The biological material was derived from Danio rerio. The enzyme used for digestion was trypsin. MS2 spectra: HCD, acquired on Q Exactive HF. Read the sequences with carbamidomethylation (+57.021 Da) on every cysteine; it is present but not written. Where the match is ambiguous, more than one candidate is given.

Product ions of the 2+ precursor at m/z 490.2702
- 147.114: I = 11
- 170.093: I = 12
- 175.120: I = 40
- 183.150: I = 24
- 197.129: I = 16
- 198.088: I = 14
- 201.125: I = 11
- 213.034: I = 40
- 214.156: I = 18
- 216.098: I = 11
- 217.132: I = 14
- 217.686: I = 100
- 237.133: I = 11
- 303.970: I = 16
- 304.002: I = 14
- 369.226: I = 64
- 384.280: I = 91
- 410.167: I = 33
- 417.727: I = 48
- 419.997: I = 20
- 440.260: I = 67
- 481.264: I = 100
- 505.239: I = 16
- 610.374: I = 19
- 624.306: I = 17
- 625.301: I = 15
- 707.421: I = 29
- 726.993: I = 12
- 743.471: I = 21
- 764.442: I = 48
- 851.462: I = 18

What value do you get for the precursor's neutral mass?
Neutral mass: 978.526 Da; formula: (m/z − 1.00728) × 2.

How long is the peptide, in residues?
Residues: 10.

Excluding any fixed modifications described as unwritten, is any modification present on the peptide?
None.

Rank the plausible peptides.
1. QSGPGLAPPR	firm

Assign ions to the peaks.
481.264: p-H2O²⁺, 440.260: y4, 369.226: y3, 417.727: y9-NH3²⁺, 764.442: y8, 175.120: y1, 410.167: b5-NH3, 707.421: y7, 610.374: y6, 851.462: y9, 198.088: b2-H2O, 216.098: b2

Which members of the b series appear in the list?
b2.

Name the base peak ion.
The annotation at m/z 481.264 is p-H2O²⁺, which stands for the whole peptide after loss of water.

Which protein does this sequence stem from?
Adapter molecule crk (crk, Q6DEM2), residues 70 to 79.